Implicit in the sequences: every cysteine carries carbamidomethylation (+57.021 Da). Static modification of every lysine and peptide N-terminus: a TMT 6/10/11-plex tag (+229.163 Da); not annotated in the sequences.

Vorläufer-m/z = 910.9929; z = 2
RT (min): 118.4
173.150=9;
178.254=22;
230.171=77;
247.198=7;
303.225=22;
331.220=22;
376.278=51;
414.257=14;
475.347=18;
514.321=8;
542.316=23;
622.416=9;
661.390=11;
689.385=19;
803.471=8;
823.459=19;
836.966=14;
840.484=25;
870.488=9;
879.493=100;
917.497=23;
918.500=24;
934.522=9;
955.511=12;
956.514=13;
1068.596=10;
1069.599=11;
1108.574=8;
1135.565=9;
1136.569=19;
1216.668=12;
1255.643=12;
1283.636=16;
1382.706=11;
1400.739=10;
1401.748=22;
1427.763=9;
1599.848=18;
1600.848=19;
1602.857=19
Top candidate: TM(+15.99)QFLDW(+31.99)FVK
How sure: 90%
Also possible: n/a
Mods: oxidation on M2 and dioxidation on W7; Formula: C80[13C]8H131N15[15N]2O22S; Monoisotopic mass: 1819.9584 Da; Error: +7.0 ppm; Share of listed intensity explained: 52%; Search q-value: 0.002; Organism: Desulfitobacterium hafniense; Neutral mass: 1819.971 Da
Identified fragments: tag ion 230.171, y1 376.278, y4 840.484, b6-CH4SO M+1 918.500, b3-CH4SO 542.316, b6-CH4SO 917.497, b1 331.220, a1 303.225, y4-NH3 823.459, b4-CH4SO 689.385, y2 475.347, b2-CH4SO 414.257, y5 M+1 956.514, y5 955.511, y6 M+1 1069.599, y6 1068.596, b7-CH4SO 1135.565, y3 622.416

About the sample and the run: The biological material was derived from Desulfitobacterium hafniense DCB-2. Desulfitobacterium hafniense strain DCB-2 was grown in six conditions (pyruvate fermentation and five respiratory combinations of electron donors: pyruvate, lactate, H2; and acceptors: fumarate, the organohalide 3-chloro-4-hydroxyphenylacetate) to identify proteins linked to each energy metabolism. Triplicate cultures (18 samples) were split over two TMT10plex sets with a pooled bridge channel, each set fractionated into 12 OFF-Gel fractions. Conditions of this sample: strain: DCB-2; material: cells; extract: OFF-Gel peptide fraction; fraction: 07. Proteins were proteolysed with trypsin. Spectra were acquired by HCD fragmentation; the instrument was Orbitrap Fusion Lumos.